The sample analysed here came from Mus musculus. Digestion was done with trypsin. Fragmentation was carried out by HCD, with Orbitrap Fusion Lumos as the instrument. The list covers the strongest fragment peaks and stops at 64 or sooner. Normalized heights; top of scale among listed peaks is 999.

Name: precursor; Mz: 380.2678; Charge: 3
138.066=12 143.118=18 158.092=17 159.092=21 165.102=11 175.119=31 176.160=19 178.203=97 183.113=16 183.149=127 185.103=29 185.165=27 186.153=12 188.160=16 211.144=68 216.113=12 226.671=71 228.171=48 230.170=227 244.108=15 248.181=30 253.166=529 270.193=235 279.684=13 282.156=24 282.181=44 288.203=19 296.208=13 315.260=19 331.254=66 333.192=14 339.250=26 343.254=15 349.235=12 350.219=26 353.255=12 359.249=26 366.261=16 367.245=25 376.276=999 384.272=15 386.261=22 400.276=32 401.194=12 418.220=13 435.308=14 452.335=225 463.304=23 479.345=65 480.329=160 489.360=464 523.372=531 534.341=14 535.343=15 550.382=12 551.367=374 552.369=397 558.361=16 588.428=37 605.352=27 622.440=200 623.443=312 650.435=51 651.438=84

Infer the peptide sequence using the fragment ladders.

Precursor m/z = 380.2678, charge = 3+, neutral mass = 1137.782 Da.

Start at 19.018 (water plus a proton) and follow the y series from the C-terminus:
y1 376.276: +357.258 = K(+229.16)
y2 489.360: +113.084 = L/I
y3 588.428: +99.068 = V
Between the last y ion and the whole peptide (MH+): 550.36 = a gap, not read here

b series, read from the N-terminus, beginning at a proton (1.007):
b2 270.193: +269.186 = a mass that would fit L/I + R
b3 367.245: +97.052 = P
b4 480.329: +113.084 = L/I
b5 551.367: +71.038 = A
b6 650.435: +99.068 = V
Remaining mass between the last b ion and MH+ - H2O: 470.34 = a mass that would fit K(+229.16) + L/I

Putting the steps together: <269.186>PLAVLK(+229.16). This is not a full sequence. Read L as L or I.

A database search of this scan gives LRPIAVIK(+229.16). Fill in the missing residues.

269.186: LR, 269.185 by calculation
The peptide's calculated mass is 1137.780 Da.

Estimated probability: 99%
Fragment matches:
175.119,b3-H2O++
183.149,int. PI-CO
211.144,int. PI
230.170,whole tag
253.166,b2-NH3
270.193,b2
282.181,int. PIA
339.250,a3
349.235,b3-H2O
350.219,b3-NH3
359.249,y1-NH3
367.245,b3
376.276,y1
435.308,y6++
452.335,a4
463.304,b4-NH3
480.329,b4
489.360,y2
523.372,a5
534.341,b5-NH3
551.367,b5
588.428,y3
622.440,a6
650.435,b6